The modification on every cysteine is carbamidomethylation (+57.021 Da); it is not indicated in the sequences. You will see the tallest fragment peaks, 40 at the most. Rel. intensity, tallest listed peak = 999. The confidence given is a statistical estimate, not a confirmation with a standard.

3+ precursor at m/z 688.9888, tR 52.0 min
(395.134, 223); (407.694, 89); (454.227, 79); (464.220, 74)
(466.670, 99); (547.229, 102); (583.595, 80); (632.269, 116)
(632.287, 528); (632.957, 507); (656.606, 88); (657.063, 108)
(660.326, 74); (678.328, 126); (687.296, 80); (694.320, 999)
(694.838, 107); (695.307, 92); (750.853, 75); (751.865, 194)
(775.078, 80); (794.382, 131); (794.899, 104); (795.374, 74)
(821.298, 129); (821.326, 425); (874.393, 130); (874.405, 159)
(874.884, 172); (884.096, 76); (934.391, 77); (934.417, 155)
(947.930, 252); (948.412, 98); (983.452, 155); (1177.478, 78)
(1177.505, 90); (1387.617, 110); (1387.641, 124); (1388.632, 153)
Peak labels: 821.326: y6 | 934.417: y7 | 1177.505: y9 | 1387.641: y11 | 694.320: y11 2+ | 750.853: y12 2+ | 794.382: y13 2+ | 874.393: y14 2+ | 947.930: y15 2+ | 632.287: y15 3+ | 983.452: y16 2+ | 678.328: b6 | 547.229: b5-H2O | 660.326: b6-H2O
Putative IDs: {"VAFCSIPIDQIDDCFHK": 0.99}
Precursor mass error: +0.0 ppm
Intensity explained: 51%
Backbone bonds with an ion: 9 of 16
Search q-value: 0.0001
Order not shown by the fragments: P7-I8, D9-Q10, D12-K17

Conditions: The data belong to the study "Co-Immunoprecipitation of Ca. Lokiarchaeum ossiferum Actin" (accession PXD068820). The sample is from Candidatus Lokiarchaeum ossiferum. Experimental condition: material: formaldehyde-crosslinked cell lysate; treatment: anti-Lokiactin antibody pull-down; extract: immunoprecipitation, on-bead digest. Cleaved with trypsin. Recorded on timsTOF HT.